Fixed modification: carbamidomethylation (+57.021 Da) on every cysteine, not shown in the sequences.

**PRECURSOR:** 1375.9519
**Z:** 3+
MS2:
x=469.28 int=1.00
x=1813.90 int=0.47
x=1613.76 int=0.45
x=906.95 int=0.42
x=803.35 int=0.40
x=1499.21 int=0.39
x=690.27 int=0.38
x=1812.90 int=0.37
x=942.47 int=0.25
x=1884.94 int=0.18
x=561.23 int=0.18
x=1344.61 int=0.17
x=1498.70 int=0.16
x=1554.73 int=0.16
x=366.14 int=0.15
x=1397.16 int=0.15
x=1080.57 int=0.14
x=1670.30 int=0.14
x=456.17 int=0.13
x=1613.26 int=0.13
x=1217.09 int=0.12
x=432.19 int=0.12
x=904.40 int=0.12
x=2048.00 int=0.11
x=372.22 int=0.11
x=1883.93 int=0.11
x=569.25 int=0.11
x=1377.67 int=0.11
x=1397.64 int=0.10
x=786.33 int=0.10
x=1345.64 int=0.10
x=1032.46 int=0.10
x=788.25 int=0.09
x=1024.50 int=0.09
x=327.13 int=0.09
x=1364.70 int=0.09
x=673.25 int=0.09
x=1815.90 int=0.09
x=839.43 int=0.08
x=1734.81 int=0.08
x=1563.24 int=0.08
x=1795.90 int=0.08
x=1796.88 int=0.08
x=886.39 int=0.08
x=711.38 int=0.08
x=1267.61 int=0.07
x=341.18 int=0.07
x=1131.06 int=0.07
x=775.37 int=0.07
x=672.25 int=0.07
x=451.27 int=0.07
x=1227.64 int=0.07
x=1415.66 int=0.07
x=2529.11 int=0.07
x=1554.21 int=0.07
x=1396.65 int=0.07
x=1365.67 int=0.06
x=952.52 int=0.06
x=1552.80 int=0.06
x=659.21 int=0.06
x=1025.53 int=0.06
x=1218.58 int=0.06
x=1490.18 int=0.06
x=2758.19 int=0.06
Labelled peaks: 372.22 (y3 +PQK), 469.28 (y4 +P), 711.38 (y6 +NQ), 839.43 (y7 +Q), 952.52 (y8 +L), 1080.57 (y9 +Q), 1227.64 (y10 +F), 1364.70 (y11 +H), 1552.80 (y13 +ST), 1812.90 (y15 +PY), 906.95 (y15++), 1883.93 (y16 +A), 942.47 (y16++), 1131.06 (y19++ +TLY), 1217.09 (y21++ +GD), 1267.61 (y22++ +T), 1396.65 (y24++ +EE), 1498.70 (y26++ +GF), 1613.26 (y28++ +TQ), 659.21 (b5), 788.25 (b6 +E), 451.27 (y4-H2O), 1490.18 (y26-NH3++), 1554.21 (y27-NH3++), 432.19 (b4-H3PO4), 561.23 (b5-H3PO4), 690.27 (b6-H3PO4), 803.35 (b7-H3PO4), 904.40 (b8-H3PO4), 1032.46 (b9-H3PO4), 1397.16 (y24++ isotope), 1397.64 (y24++ 2nd isotope), 1499.21 (y26++ isotope), 1554.73 (y27-NH3++ isotope), 1613.76 (y28++ isotope), 1813.90 (y15 isotope), 1884.94 (y16 isotope)
Candidate: AYS(+79.97)QEEITQGFEETGDTLYAPYSTHFQLQNQPPQK
Confidence in the match: very strong, 99%
Calculated mass: 4124.8317 Da | Precursor error: +0.5 ppm | Taxon: Homo sapiens | Observed mass: 4124.834 Da

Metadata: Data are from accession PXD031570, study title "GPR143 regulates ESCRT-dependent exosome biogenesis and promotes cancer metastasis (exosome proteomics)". The biological material was derived from Homo sapiens. Recorded for this sample: strain: MCF7; material: exosomes. Run on Q Exactive.